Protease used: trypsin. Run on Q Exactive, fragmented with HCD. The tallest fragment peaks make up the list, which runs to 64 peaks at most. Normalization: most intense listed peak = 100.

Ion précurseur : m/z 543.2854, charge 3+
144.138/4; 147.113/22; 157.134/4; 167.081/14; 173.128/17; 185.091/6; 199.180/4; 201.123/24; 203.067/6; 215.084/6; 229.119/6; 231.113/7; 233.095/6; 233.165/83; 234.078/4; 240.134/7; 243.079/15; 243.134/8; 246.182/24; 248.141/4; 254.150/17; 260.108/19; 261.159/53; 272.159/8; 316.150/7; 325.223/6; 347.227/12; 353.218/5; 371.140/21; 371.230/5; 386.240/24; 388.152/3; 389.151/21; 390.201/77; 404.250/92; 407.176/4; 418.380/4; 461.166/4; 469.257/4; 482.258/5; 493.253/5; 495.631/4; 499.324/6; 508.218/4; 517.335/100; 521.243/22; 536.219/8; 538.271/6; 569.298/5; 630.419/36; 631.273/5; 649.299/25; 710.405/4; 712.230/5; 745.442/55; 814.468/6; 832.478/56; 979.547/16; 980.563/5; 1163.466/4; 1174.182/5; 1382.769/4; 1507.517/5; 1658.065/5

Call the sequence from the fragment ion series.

For precursor m/z 543.2854 and charge 3+: neutral mass 1626.834 Da.

y series | from C-terminus | start H2O + H+ (19.018):
y1 147.113: +128.095 = K
y2 246.182: +99.069 = V
y3 347.227: +101.045 = T
y4 404.250: +57.023 = G
y5 517.335: +113.085 = L/I
y6 630.419: +113.084 = L/I
y7 745.442: +115.023 = D
y8 832.478: +87.036 = S
y9 979.547: +147.069 = F
Step from the final y ion to the whole peptide (MH+): 648.29 = a stretch of undetermined residues

In the b series, reading runs from the N-terminus and begins at a proton (1.007):
b2 261.159: +260.152 = possibly F + L/I
b3 390.201: +129.042 = E
b4 521.243: +131.042 = M
b5 649.299: +128.056 = Q

Reading, N- to C-terminus: [260.152 Da]EMQFSDLLGTVK (unresolved stretches are given as masses). L = Leu or Ile.

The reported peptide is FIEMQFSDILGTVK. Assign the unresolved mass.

The gap of 260.152 is FI, calculated 260.152.
Calculated mass 1626.833 Da; observed 1626.834 Da.

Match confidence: 99%
Ion assignments: y1 = 147.11, int(TV-CO) = 173.13, int(TV) = 201.12, int(SD) = 203.07, int(DI) = 229.12, a2 = 233.17, int(IE) = 243.13, y2 = 246.18, int(LGT-H2O) = 254.15, int(MQ) = 260.11, b2 = 261.16, int(LGT) = 272.16, int(SDI) = 316.15, y3 = 347.23, int(EMQ-H2O) = 371.14, int(LGTV) = 371.23, y4-H2O = 386.24, int(EMQ) = 389.15, b3 = 390.20, y4 = 404.25, int(MQF) = 407.18, y5-H2O = 499.32, y5 = 517.34, b4 = 521.24, int(EMQF) = 536.22, y6 = 630.42, b5 = 649.30, y7 = 745.44, y8-H2O = 814.47, y8 = 832.48, y9 = 979.55